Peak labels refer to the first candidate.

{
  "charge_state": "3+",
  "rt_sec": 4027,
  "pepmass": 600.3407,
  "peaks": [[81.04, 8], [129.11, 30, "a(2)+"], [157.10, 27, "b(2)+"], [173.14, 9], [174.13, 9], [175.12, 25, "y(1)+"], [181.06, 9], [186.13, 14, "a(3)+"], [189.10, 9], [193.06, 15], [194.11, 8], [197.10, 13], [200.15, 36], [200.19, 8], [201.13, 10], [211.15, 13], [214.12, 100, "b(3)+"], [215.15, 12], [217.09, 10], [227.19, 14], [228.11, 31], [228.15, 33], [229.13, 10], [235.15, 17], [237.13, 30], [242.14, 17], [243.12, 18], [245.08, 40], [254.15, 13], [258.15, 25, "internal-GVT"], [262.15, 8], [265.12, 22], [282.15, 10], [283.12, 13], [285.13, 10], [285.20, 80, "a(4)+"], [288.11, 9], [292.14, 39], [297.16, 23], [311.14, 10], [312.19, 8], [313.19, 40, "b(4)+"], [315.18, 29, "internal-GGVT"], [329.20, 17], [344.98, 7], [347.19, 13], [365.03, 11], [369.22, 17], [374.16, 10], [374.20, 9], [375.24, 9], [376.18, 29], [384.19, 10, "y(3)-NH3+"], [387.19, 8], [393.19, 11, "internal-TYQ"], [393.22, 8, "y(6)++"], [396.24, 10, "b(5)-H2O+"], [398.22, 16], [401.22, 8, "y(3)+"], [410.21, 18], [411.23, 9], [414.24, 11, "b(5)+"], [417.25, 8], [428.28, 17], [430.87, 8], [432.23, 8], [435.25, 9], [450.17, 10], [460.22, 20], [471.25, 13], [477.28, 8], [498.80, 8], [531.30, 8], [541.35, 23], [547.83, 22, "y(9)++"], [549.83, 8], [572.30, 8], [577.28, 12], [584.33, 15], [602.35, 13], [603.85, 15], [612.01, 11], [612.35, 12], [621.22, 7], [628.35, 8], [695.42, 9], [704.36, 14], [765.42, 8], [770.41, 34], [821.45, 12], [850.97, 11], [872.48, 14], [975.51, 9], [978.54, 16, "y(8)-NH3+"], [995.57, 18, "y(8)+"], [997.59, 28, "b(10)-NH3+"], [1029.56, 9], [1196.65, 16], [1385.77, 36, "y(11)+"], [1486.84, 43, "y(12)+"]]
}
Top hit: VGGVTYQVPIEVRPER
Confidence: very high, 99%
Precursor error: +14.7 ppm
Intensity explained: 35%
Bonds covered: 9 of 15
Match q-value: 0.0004

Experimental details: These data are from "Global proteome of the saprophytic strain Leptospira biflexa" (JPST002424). Protease for the digest: trypsin. MS/MS acquired on Q Exactive.